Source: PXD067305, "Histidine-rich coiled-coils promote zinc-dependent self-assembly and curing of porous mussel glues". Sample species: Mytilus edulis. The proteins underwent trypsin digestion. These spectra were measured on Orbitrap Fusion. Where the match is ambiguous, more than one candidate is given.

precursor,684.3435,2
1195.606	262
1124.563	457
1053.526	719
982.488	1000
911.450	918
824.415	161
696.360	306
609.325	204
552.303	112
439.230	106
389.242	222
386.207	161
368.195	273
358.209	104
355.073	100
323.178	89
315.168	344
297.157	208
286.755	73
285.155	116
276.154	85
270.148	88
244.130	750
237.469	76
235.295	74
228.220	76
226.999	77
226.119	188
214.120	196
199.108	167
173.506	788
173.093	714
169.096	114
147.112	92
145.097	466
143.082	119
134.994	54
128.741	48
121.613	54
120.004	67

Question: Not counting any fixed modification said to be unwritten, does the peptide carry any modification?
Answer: No.

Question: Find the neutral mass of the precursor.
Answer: 1366.672 Da. Working: subtract the proton mass 1.00728 from the m/z, then multiply by 2.

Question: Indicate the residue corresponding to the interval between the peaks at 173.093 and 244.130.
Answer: Measured gap 71.037 versus residue mass 71.037: a match to alanine (A).

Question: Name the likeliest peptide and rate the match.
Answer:
1. TAAAAASQSGYLEK (0.99)

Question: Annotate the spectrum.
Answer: 143.082 -> int(AA); 145.097 -> a2; 147.112 -> y1; 173.093 -> b2; 214.120 -> int(AAA); 226.119 -> b3-H2O; 244.130 -> b3; 276.154 -> y2; 285.155 -> int(AAAA); 297.157 -> b4-H2O; 315.168 -> b4; 358.209 -> a5; 368.195 -> b5-H2O; 386.207 -> b5; 389.242 -> y3; 439.230 -> b6-H2O; 552.303 -> y4; 609.325 -> y5; 696.360 -> y6; 824.415 -> y7; 911.450 -> y8; 982.488 -> y9; 1053.526 -> y10; 1124.563 -> y11; 1195.606 -> y12

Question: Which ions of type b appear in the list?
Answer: b2, b3, b4 and b5.

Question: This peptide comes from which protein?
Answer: SQOR (MEDL_41489, A0A8S3T3V0), residues 348 to 361.

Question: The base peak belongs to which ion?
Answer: The peak at m/z 982.488 belongs to y9, i.e. the last 9 residues (ASQSGYLEK), charge 1+.

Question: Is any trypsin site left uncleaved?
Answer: Count: 0.